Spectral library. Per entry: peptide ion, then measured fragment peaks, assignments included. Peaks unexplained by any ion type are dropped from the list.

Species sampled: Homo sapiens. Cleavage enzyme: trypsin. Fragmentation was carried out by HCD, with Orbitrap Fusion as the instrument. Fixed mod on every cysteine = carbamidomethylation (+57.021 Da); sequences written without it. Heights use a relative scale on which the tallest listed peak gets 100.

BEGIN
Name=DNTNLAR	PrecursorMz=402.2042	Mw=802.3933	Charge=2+
158.092 [17] (y1-NH3+)
175.119 [100] (y1+)
200.139 [5] (NL-CO internal)
202.082 [4] (a2+)
212.067 [4] (b2-H2O+)
213.051 [5] (b2-NH3+)
216.098 [7] (NT internal)
228.134 [4] (NL internal)
229.130 [6] (y2-NH3+)
230.077 [8] (b2+)
246.156 [24] (y2+)
342.215 [3] (y3-NH3+)
359.240 [21] (y3+)
456.256 [13] (y4-NH3+)
473.284 [26] (y4+)
556.322 [3] (y5-H2O+)
557.309 [3] (y5-NH3+)
574.332 [30] (y5+)
671.349 [3] (y6-NH3+)
END
How sure: very strong, 99%

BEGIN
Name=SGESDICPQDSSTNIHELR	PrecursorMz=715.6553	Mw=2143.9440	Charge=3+
133.042 [11] (imm(C(cam)))
145.060 [21] (b2+)
175.119 [16] (y1+)
187.072 [10] (GE internal)
201.124 [7] (DI-CO internal)
226.118 [21] (PQ internal)
229.117 [7] (DI internal)
256.091 [10] (b3-H2O+)
274.104 [30] (b3+)
288.202 [28] (y2+)
341.145 [18] (PQD internal)
361.135 [13] (b4+)
417.246 [20] (y3+)
458.152 [21] (b5-H2O+)
476.164 [27] (b5+)
501.173 [10] (CPQD internal)
554.303 [56] (y4+)
589.240 [10] (b6+)
641.318 [9] (y11-H2O++)
641.810 [18] (y11-NH3++)
667.398 [11] (y5+)
690.335 [20] (y12-NH3++)
698.844 [100] (y12++)
769.849 [13] (y13-H2O++)
770.356 [30] (y13-NH3++)
778.863 [38] (y13++)
779.360 [41] (y13++ 13C)
882.481 [15] (y7+)
969.513 [26] (y8+)
1056.549 [51] (y9+)
1171.569 [51] (y10+)
1299.629 [15] (y11+)
1396.688 [36] (y12+)
1397.693 [36] (y12+ 13C)
END
How sure: very strong, 99%

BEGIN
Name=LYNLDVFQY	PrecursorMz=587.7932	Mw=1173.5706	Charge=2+
120.081 [100] (imm(F))
136.076 [81] (imm(Y))
182.081 [40] (y1+)
200.139 [9] (NL-CO internal)
228.134 [19] (NL internal)
249.160 [24] (a2+)
276.135 [25] (FQ internal)
277.158 [13] (b2+)
278.114 [14] (YN internal)
292.130 [34] (y2-H2O+)
293.112 [24] (y2-NH3+)
310.138 [8] (y2+)
328.186 [10] (LDV internal)
343.161 [20] (NLD internal)
362.172 [7] (DVF internal)
391.198 [28] (b3+)
440.182 [9] (y3-NH3+)
442.230 [14] (NLDV internal)
504.283 [7] (b4+)
506.224 [11] (YNLD internal)
556.280 [9] (y4+)
601.302 [6] (b5-H2O+)
619.310 [19] (b5+)
701.345 [13] (b6-NH3+)
718.376 [12] (b6+)
END
How sure: very strong, 99%